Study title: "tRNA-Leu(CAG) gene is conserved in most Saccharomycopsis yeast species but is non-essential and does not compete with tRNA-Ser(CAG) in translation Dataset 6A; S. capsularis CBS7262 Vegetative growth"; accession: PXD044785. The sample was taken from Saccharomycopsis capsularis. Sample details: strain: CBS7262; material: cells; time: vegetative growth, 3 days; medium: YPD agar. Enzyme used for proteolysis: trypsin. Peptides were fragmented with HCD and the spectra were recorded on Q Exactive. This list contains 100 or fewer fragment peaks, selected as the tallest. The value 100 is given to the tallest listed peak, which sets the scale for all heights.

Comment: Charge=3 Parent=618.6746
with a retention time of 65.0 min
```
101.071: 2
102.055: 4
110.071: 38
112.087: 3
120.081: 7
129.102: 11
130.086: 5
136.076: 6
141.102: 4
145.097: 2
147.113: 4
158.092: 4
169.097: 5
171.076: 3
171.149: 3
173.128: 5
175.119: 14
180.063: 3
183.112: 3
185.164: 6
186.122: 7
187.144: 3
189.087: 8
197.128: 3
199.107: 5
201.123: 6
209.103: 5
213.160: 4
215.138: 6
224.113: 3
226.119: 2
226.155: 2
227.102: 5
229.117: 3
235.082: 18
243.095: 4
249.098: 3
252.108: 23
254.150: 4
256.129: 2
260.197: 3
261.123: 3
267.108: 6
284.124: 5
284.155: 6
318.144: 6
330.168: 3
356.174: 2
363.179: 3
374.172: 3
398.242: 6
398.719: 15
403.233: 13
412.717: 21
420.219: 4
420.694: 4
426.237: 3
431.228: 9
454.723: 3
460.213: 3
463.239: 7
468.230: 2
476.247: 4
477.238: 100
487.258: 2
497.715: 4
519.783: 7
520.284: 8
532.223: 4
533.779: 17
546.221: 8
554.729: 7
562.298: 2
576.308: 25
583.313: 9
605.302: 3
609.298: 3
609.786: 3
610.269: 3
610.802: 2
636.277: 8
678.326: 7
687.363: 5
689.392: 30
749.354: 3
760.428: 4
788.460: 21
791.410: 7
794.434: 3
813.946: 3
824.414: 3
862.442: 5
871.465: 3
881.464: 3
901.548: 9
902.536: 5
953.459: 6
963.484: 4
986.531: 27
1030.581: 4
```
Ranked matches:
* IDKSQVH[Oxidation]EIVLVGGSTR 40%
Explained peaks: {"immonium Q": 101.071, "immonium E": 102.055, "immonium H": 110.071, "immonium R-NH3": 112.087, "y(1)-NH3": 158.092, "internal ST-H2O": 171.076, "y(1)": 175.119, "internal IV-CO": 185.164, "internal ST": 189.087, "a(2)": 201.123, "internal IV": 213.160, "b(2)": 229.117, "b(7) 2+": 412.717, "y(4)": 420.219, "b(4)-H2O": 426.237, "y(5)-NH3": 460.213, "b(8)-H2O 2+": 468.230, "y(5)": 477.238, "b(9) 2+": 533.779, "y(6)": 576.308, "b(10) 2+": 583.313, "y(7)": 689.392, "y(8)": 788.460, "y(16)-NH3 2+": 862.442, "y(9)": 901.548, "b(8)": 953.459, "y(10)": 1030.581}